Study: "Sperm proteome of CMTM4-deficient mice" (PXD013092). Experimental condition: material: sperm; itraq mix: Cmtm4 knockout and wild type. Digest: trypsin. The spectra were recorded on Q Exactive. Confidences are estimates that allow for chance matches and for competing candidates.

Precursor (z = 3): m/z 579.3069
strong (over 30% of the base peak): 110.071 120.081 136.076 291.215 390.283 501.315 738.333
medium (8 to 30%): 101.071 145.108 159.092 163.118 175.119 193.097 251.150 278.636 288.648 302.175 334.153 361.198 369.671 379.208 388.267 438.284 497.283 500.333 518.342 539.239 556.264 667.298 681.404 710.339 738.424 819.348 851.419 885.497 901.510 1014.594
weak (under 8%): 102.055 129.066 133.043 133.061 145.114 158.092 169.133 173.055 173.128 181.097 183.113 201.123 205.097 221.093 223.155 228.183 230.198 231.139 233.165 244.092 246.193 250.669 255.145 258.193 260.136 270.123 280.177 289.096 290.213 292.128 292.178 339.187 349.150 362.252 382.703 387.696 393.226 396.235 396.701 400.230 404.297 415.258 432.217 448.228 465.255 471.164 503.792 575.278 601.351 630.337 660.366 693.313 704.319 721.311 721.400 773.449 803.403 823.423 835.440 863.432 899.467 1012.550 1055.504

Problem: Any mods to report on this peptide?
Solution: Yes, the peptide has carbamidomethylation on C4 and an iTRAQ 4-plex tag on K13.

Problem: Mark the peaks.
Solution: [(291.215, "y1"), (136.076, "Imm-Y"), (120.081, "Imm-F"), (390.283, "y2"), (738.333, "b6"), (110.071, "Imm-H"), (501.315, "y3-NH3"), (738.424, "y5"), (667.298, "b5"), (145.108, "tag ion"), (851.419, "b7"), (361.198, "b3-H2O"), (885.497, "y6"), (193.097, "GY-CO internal"), (251.150, "b2"), (379.208, "b3"), (518.342, "y3"), (334.153, "b5²⁺"), (369.671, "b6²⁺"), (710.339, "a6"), (681.404, "y4"), (101.071, "Imm-Q"), (539.239, "b4"), (500.333, "y3-H2O"), (289.096, "QC[+57.0215] internal"), (823.423, "a7"), (223.155, "a2"), (292.128, "YQ internal"), (349.150, "GYQ internal"), (133.043, "Imm-C(cam)"), (1055.504, "b9"), (221.093, "GY internal"), (270.123, "b4²⁺"), (205.097, "FG internal"), (721.311, "b6-NH3"), (721.400, "y5-NH3")]

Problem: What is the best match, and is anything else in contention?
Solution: HLQC[+57.0215]QALFGYQVK[+144.1021]
Posterior probability: 99%
Alternatives: none